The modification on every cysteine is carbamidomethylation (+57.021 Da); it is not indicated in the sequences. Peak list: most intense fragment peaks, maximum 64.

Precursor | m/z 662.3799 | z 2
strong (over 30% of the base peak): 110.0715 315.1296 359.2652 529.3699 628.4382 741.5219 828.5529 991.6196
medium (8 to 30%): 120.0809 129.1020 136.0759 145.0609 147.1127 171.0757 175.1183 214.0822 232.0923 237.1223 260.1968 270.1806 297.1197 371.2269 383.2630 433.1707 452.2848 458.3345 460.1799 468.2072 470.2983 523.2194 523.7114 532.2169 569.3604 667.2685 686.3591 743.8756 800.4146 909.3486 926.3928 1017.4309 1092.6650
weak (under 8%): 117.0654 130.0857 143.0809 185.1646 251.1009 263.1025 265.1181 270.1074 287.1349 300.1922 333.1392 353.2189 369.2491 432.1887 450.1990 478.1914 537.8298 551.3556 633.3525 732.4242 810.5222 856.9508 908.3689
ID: SGSTYSLVAVVLK
ID confidence: 99%
Competing matches: none close
Mods: none | Formula: C60H102N14O19 | Calculated mass: 1322.7446 Da | Matched intensity: 61% | Bond coverage: 11 of 12 | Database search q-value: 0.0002 | Protein match: CENP-V/GFA domain-containing protein (SMACR_06573, A0A8S8ZSD7) | Taxon: Sordaria macrospora
Identified fragments: y1 (147.1127), y2 (260.1968), y3 (359.2652), y4 (458.3345), y5 (529.3699), y6 (628.4382), y7 (741.5219), y8 (828.5529), y9 (991.6196), y10 (1092.6650), b2 (145.0609), b3 (232.0923), b4 (333.1392), y1-H2O (129.1020), y1-NH3 (130.0857), y10-H2O++ (537.8298), b3-H2O (214.0822), b4-H2O (315.1296), b5-H2O (478.1914), a2 (117.0654), int TY-CO (237.1223), int YS (251.1009), int TY (265.1181), int VAV (270.1806), int SLV (300.1922), int VAVV (369.2491), int SLVA (371.2269), int LVAV (383.2630), Y immonium (136.0759)

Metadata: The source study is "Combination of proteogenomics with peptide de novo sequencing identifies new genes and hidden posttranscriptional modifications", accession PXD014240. This sample is of Sordaria macrospora origin. Conditions of this sample: strain: R19027 (wild type); genotype: wild type; genome: PRJNA391581; material: mycelium; time: 7 days; medium: BMM liquid medium; method: trypsin digestion, pH 8. Digestion: trypsin.